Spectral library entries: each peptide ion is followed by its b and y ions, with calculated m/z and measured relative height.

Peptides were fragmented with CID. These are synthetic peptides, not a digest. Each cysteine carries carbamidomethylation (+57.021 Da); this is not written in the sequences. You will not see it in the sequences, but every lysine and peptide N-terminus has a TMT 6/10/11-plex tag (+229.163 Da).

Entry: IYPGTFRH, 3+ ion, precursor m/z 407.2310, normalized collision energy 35
156.077 <150> "y1"
156.593 <10> "y2²⁺"
230.127 <110> "y3²⁺"
280.651 <210> "y4²⁺"
309.161 <20> "y5²⁺"
312.178 <90> "y2"
343.254 <290> "b1"
357.688 <589> "y6²⁺"
439.219 <90> "y7²⁺"
459.246 <400> "y3"
506.318 <999> "b2"
532.808 <959> "b7²⁺"
560.294 <250> "y4"
603.370 <10> "b3"
617.315 <290> "y5"
660.392 <190> "b4"
714.368 <30> "y6"
761.440 <40> "b5"

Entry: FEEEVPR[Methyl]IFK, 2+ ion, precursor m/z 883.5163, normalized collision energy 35
376.276 <270> "y1"
377.239 <240> "b1"
452.303 <110> "y5²⁺"
501.837 <280> "y6²⁺"
506.281 <500> "b2"
523.344 <230> "y2"
565.806 <40> "b7²⁺"
566.358 <310> "y7²⁺"
622.348 <120> "b8²⁺"
630.879 <410> "y8²⁺"
635.324 <440> "b3"
636.428 <370> "y3"
695.401 <180> "y9²⁺"
764.366 <999> "b4"
806.545 <230> "y4"
863.435 <829> "b5"
903.598 <669> "y5"
960.488 <20> "b6"
1002.666 <559> "y6"
1130.604 <80> "b7"
1131.709 <440> "y7"
1243.688 <90> "b8"
1260.751 <340> "y8"
1389.794 <260> "y9"
1390.757 <220> "b9"

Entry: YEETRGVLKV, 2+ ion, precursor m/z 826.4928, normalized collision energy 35
393.234 <84> "b1"
475.344 <120> "y2"
501.337 <205> "y7²⁺"
522.276 <180> "b2"
565.858 <132> "y8²⁺"
588.428 <120> "y3"
589.324 <48> "b8²⁺"
630.380 <24> "y9²⁺"
651.319 <277> "b3"
687.497 <48> "y4"
744.518 <313> "y5"
752.366 <48> "b4"
767.953 <999> "b9²⁺"
900.619 <36> "y6"
908.468 <144> "b5"
965.489 <24> "b6"
1001.667 <325> "y7"
1064.557 <60> "b7"
1130.709 <108> "y8"
1177.641 <108> "b8"
1259.752 <72> "y9"

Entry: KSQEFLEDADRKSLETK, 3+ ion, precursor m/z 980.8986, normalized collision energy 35
376.276 <70> "y1"
477.323 <120> "y2"
539.818 <30> "b5²⁺"
582.374 <40> "y6²⁺"
587.428 <110> "b1"
606.366 <40> "y3"
660.882 <999> "b7²⁺"
674.460 <40> "b2"
717.938 <80> "y8²⁺"
719.450 <60> "y4"
753.456 <639> "y9²⁺"
753.914 <490> "b9²⁺"
802.519 <140> "b3"
806.482 <80> "y5"
810.970 <280> "y10²⁺"
875.491 <40> "y11²⁺"
889.478 <50> "b11²⁺"
931.561 <180> "b4"
1005.567 <140> "y13²⁺"
1068.107 <40> "b12²⁺"
1070.089 <20> "y14²⁺"
1078.630 <50> "b5"
1111.623 <20> "b13²⁺"
1163.740 <140> "y6"
1168.165 <40> "b14²⁺"
1177.634 <200> "y16²⁺"
1191.714 <50> "b6"
1232.686 <260> "b15²⁺"
1283.210 <40> "b16²⁺"
1319.841 <80> "y7"
1320.756 <150> "b7"
1434.868 <30> "y8"
1435.783 <490> "b8"
1505.905 <50> "y9"
1506.820 <40> "b9"
1620.932 <30> "y10"
1621.847 <230> "b10"

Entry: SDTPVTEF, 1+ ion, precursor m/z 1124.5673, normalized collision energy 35
317.202 <10> "b1"
432.229 <549> "b2"
533.277 <440> "b3"
592.298 <60> "y5"
630.330 <40> "b4"
693.345 <20> "y6"
729.398 <470> "b5"
830.446 <320> "b6"
959.488 <999> "b7"

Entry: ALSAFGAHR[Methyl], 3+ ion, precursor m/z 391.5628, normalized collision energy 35
163.600 <60> "y2²⁺"
189.135 <100> "y1"
199.119 <50> "y3²⁺"
227.630 <220> "y4²⁺"
301.207 <999> "b1"
326.194 <240> "y2"
336.682 <70> "y6²⁺"
380.198 <90> "y7²⁺"
397.231 <100> "y3"
414.291 <50> "b2"
436.741 <10> "y8²⁺"
454.252 <879> "y4"
492.777 <60> "b8²⁺"
501.323 <140> "b3"
572.361 <999> "b4"
601.320 <140> "y5"
672.358 <10> "y6"
719.429 <80> "b5"
776.450 <50> "b6"
847.488 <20> "b7"

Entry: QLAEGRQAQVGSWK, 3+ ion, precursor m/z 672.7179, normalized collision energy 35
325.197 <38> "y3²⁺"
358.229 <339> "b1"
376.276 <264> "y1"
403.242 <38> "y5²⁺"
442.761 <207> "b6²⁺"
471.313 <283> "b2"
502.790 <38> "y7²⁺"
506.790 <75> "b7²⁺"
542.350 <490> "b3"
562.355 <207> "y2"
606.338 <471> "b9²⁺"
644.870 <189> "y9²⁺"
649.387 <170> "y3"
684.383 <113> "b11²⁺"
706.409 <622> "y4"
727.899 <75> "b12²⁺"
728.414 <207> "b5"
737.902 <151> "y11²⁺"
773.420 <434> "y12²⁺"
805.477 <245> "y5"
820.939 <94> "b13²⁺"
829.962 <999> "y13²⁺"
884.515 <75> "b6"
933.536 <75> "y6"
1004.573 <113> "y7"
1083.611 <19> "b8"
1132.631 <94> "y8"
1310.738 <19> "b10"

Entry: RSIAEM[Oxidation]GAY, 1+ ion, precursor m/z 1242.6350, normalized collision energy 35
386.271 <50> "b1"
473.303 <20> "b2"
586.387 <40> "b3"
657.424 <110> "b4"
786.467 <999> "b5"
933.503 <50> "b6"
990.524 <50> "b7"
1061.561 <450> "b8"

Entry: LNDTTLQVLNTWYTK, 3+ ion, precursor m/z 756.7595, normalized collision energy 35
376.276 <500> "y1"
477.323 <500> "y2"
640.387 <999> "y3"

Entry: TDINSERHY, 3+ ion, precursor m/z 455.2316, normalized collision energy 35
182.081 <160> "y1"
238.124 <100> "y3²⁺"
302.646 <20> "y4²⁺"
319.140 <60> "y2"
331.218 <20> "b1"
346.162 <70> "y5²⁺"
403.183 <250> "y6²⁺"
475.241 <60> "y3"
517.239 <10> "y8²⁺"
523.277 <100> "b7²⁺"
559.329 <260> "b3"
591.807 <999> "b8²⁺"
604.284 <160> "y4"
673.372 <100> "b4"
691.316 <220> "y5"
760.404 <20> "b5"
805.359 <40> "y6"
889.446 <40> "b6"